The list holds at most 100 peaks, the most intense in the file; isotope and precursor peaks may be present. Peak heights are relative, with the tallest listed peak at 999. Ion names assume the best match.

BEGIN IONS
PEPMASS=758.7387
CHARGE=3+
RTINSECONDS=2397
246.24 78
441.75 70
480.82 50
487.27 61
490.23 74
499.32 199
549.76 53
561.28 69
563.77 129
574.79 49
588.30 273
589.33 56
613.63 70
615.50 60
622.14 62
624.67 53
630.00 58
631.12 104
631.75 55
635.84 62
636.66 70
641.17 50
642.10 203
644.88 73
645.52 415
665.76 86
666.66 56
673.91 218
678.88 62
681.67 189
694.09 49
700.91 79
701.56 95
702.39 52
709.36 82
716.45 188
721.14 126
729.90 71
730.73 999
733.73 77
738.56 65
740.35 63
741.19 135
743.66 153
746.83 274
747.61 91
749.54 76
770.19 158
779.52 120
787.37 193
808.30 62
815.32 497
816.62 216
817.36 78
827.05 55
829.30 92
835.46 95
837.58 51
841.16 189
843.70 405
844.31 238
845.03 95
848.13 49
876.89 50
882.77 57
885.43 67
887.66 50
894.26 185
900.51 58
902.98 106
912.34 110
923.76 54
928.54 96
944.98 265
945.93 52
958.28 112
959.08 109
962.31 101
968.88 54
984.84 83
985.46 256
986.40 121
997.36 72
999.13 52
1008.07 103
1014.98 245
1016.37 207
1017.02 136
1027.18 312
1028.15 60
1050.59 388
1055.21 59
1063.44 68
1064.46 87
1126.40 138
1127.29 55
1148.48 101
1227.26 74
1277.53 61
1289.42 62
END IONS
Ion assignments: y2 +AR (246.24), y4 +QL (487.27), y5 +T (588.30), y6 +L (701.56), y7 +N (815.32), y8 +I (928.54), y9 +G (985.46), y10 +Y (1148.48), y11 +E (1277.53), y20 2+ (1016.37), b11 2+ (441.75), b12 +D (997.36), b12 2+ (499.32), b13 +E (1126.40), b13 2+ (563.77), b14 +Y (1289.42), b14 2+ (645.52), b15 2+ +G (673.91), b16 2+ +I (730.73), b17 2+ +N (787.37), b18 2+ +L (843.70), b19 2+ +T (894.26), b20 2+ +Q (958.28), b21 2+ +L (1014.98), b22 2+ +A (1050.59), y5 iso1 (589.33), y6 iso1 (702.39), y9 iso1 (986.40), b13 iso1 (1127.29)
Match: GGKGGGKGGLLDEYGINLTQLAR
Confidence in the match: 90%
Calculated monoisotopic mass: 2273.2128 Da
Mass error: -8.1 ppm
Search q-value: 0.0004
Source protein: ATP-dependent Clp protease ATP-binding subunit ClpE (C8U37_10190, A0A2T5IR01)
Observed mass: 2273.194 Da
Order taken from the database: G1-K3, G4-L11

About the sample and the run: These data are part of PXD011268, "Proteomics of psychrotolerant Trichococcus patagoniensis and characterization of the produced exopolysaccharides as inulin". Organism(s): Trichococcus patagoniensis. For digestion, trypsin was used. Note that the data were acquired on LTQ Orbitrap with CID fragmentation. Fragment masses are of low resolution, good to about 0.5 m/z.